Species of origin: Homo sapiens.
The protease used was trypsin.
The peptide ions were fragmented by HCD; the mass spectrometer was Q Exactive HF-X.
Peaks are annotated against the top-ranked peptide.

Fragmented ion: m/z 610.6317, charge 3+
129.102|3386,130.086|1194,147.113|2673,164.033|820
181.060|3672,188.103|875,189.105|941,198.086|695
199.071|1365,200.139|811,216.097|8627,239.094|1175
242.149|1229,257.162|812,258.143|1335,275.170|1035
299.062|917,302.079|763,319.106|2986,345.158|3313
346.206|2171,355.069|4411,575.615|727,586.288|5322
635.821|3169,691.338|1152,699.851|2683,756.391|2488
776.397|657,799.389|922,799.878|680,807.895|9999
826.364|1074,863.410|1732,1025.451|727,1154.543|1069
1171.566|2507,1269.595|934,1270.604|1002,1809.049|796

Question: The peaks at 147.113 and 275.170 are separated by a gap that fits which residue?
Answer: Gap of 128.057 observed, consistent with residue mass 128.059 for glutamine (Q).

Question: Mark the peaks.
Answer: {"147.11": "y1", "275.17": "y2", "346.21": "y3", "1171.57": "y10", "586.29": "y10^2", "635.82": "y11^2", "699.85": "y12^2", "756.39": "y13^2", "807.90": "y14^2", "216.10": "b2", "319.11": "b3", "129.10": "y1-H2O", "130.09": "y1-NH3", "257.16": "y2-H2O", "258.14": "y2-NH3", "1154.54": "y10-NH3", "691.34": "y12-NH3^2", "799.39": "y14-NH3^2", "863.41": "y15-NH3^2", "198.09": "b2-H2O", "199.07": "b2-NH3", "302.08": "b3-NH3", "188.10": "a2", "242.15": "internal LQ", "345.16": "internal QCL"}

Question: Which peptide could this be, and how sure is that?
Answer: SQCLQVPEREAQDAQK
Estimated probability: 0.99
Lower-ranked matches: none found